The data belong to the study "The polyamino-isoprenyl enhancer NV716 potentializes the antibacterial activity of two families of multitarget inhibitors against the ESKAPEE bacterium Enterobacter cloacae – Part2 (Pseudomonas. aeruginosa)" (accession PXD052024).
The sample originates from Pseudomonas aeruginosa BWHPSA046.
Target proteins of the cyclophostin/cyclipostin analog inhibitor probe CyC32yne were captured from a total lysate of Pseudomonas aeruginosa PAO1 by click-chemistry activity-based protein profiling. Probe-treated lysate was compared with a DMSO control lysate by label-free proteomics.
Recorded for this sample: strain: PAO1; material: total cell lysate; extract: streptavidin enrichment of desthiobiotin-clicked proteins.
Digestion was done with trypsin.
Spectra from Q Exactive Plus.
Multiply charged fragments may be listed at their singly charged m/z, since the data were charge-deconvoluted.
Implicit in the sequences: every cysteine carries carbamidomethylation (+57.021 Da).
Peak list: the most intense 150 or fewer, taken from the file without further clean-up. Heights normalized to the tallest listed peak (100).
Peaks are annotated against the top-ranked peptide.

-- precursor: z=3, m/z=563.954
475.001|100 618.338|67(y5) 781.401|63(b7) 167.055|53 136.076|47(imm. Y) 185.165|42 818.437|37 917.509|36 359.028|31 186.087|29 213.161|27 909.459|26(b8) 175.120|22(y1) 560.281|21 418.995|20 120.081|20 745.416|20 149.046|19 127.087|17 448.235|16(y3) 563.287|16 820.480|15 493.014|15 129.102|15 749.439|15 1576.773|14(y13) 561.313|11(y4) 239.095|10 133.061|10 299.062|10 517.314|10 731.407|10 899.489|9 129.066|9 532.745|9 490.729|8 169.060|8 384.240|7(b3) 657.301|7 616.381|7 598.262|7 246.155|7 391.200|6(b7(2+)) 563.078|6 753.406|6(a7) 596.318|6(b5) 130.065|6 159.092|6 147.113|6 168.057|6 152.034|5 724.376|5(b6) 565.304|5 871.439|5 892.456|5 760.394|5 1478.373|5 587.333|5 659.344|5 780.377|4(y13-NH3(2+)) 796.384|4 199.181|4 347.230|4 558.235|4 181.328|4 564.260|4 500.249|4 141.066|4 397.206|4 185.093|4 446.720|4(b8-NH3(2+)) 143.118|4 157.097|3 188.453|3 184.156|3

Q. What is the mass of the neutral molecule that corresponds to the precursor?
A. 1688.840 Da, obtained as 3 × (m/z − 1.00728).

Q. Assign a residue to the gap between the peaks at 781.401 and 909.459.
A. The observed gap, 128.058, agrees with the residue mass of glutamine (Q), 128.059.

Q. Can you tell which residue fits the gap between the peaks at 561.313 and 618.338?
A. The residue matching the gap of 57.025 is glycine (G), residue mass 57.021.

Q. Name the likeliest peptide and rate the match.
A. LNRPDQGQYGICLR [99%]

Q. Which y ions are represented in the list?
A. y1, y3, y4, y5 and y13.

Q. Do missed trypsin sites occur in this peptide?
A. No missed cleavages.